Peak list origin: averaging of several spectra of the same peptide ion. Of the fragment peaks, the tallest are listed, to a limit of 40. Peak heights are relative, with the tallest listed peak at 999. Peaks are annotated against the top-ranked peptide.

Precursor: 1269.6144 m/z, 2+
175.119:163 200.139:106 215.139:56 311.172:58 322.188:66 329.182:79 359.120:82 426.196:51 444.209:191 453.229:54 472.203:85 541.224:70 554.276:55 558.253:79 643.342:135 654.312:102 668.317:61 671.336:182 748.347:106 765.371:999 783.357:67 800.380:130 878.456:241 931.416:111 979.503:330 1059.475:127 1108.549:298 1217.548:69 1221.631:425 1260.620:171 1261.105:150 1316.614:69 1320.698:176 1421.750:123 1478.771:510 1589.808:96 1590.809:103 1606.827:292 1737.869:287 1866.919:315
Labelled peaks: 175.119 -> y1+ +R, 322.188 -> y2+ +F, 453.229 -> y3+ +M, 554.276 -> y4+ +T, 668.317 -> y5+ +N, 765.371 -> y6+ +P, 878.456 -> y7+ +L, 979.503 -> y8+ +T, 1108.549 -> y9+ +E, 1221.631 -> y10+ +L, 1320.698 -> y11+ +V, 1421.750 -> y12+ +T, 1478.771 -> y13+ +G, 1606.827 -> y14+ +Q, 1737.869 -> y15+ +M, 1866.919 -> y16+ +E, 200.139 -> b2+ +AK, 329.182 -> b3+ +E, 444.209 -> b4+ +D, 748.347 -> y6-NH3+, 1589.808 -> y14-NH3+, 311.172 -> b3-H2O+, 426.196 -> b4-H2O+, 541.224 -> b5-H2O+, 654.312 -> b6-H2O+, 783.357 -> b7-H2O+, 1260.620 -> p-H2O++, 1261.105 -> p-NH3++, 215.139 -> internal TL, 1590.809 -> y14-NH3+ isotope
Putative peptide: AKEDN[Deamidated]IEMQGTVLETLPNTMFR, 85% / AKEDNIEMQ[Deamidated]GTVLETLPNTMFR, 15%
The peaks do not settle the modification site.
Modifications: deamidation on N5
Monoisotopic mass: 2537.2142 Da
Intensity explained: 84%
Organism: Escherichia coli
Residues whose order the peaks leave open: A1-K2, N5-I6

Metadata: Species sampled: Escherichia coli. Fragmentation by HCD.